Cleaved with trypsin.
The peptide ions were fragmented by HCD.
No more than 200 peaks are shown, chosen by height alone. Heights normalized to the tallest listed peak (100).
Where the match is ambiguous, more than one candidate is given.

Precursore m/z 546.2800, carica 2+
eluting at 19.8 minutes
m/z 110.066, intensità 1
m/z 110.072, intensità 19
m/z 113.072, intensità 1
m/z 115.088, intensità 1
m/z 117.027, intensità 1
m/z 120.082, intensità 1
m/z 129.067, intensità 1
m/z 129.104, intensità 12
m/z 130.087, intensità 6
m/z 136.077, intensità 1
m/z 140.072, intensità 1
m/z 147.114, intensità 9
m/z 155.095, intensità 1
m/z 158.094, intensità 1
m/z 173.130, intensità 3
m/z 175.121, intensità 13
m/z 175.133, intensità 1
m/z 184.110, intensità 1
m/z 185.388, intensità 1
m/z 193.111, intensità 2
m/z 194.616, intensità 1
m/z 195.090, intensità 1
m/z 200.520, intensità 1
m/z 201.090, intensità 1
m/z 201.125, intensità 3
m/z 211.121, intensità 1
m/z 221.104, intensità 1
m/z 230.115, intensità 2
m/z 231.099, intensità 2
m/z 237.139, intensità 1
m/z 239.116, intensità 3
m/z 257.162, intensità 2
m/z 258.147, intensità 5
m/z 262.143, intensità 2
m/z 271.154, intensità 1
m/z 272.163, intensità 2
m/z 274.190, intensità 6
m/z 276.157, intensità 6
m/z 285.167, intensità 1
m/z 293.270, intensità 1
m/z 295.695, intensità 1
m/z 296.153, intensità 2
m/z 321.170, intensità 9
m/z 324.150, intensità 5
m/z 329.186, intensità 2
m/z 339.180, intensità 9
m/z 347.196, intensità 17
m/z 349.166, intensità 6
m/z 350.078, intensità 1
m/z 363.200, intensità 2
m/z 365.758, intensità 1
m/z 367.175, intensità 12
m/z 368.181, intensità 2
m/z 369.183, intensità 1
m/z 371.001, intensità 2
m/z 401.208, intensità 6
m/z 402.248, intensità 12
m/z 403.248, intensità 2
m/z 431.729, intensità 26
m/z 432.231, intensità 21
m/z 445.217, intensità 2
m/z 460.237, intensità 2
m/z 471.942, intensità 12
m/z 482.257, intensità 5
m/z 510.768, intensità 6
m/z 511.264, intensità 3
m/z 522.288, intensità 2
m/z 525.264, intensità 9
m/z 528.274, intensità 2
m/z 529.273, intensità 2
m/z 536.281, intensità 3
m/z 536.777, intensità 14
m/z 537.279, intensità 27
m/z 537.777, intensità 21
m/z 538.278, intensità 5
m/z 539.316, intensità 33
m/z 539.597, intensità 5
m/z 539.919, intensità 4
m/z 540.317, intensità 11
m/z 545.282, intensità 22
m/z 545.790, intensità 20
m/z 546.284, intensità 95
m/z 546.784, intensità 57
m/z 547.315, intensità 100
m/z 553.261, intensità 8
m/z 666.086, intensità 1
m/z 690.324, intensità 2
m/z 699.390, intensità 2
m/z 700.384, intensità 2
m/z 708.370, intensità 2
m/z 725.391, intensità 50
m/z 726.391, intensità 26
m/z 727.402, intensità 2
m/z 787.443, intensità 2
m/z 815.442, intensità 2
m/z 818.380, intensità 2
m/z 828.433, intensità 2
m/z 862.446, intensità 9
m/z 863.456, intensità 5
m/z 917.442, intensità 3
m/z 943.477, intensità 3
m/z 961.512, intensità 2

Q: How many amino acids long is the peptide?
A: Number of residues: 9.

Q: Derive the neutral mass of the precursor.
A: The m/z less the proton mass (1.00728), all multiplied by 2, is 1090.545 Da.

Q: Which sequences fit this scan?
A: AGTHWHQVR, 99%

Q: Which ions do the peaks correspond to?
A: 110.072 imm(H), 129.067 b2, 158.094 y1-NH3, 175.121 y1, 211.121 TH-CO internal, 221.104 TH-H2O internal, 230.115 b3, 239.116 TH internal, 257.162 y2-NH3, 274.190 y2, 296.153 HW-CO internal, 324.150 HW internal, 339.180 a4, 349.166 b4-H2O, 363.200 y5(2+), 367.175 b4, 368.181 b4 13C, 402.248 y3, 403.248 y3 13C, 431.729 y6(2+), 432.231 y6(2+) 13C, 482.257 y7(2+), 510.768 y8(2+), 522.288 y4-NH3, 525.264 a5, 537.279 precursor-H2O(2+), 537.777 precursor-H2O(2+) 13C, 538.278 precursor-H2O(2+) 13C2, 539.316 y4, 540.317 y4 13C, 546.284 precursor(2+), 546.784 precursor(2+) 13C, 553.261 b5, 690.324 b6, 708.370 y5-NH3, 725.391 y5, 726.391 y5 13C, 818.380 b7, 862.446 y6, 863.456 y6 13C, 917.442 b8

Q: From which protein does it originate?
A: DET1 homolog (DET1, Q7L5Y6), residues 32 to 40.

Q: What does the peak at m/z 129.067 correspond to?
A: That peak, m/z 129.067, is b2: the first 2 residues (AG), charge 1+.

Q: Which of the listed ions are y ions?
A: y1, y2, y3, y4, y5, y6, y7 and y8.